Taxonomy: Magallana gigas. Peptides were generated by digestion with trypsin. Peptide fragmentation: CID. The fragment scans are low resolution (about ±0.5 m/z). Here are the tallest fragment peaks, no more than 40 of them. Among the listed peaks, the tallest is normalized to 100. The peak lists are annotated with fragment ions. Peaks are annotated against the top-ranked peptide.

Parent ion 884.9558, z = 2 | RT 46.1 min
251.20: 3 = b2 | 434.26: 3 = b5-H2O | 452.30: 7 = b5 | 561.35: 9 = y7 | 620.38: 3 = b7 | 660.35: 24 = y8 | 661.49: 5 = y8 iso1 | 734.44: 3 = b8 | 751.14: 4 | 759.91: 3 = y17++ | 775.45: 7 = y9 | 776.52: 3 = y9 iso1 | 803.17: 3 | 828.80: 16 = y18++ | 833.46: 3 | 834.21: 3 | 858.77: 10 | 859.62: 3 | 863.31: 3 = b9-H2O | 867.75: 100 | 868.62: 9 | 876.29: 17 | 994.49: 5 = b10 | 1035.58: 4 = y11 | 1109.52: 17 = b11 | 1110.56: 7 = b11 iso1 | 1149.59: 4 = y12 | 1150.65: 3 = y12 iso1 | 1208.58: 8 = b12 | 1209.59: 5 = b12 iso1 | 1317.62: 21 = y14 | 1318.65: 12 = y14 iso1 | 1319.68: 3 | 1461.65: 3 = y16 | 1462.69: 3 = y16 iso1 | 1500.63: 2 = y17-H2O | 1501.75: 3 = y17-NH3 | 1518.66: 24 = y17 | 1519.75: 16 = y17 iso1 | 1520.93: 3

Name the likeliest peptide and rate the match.
- LHGGSPANFLDVGGGATAK, high

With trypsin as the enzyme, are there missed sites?
Count: 0.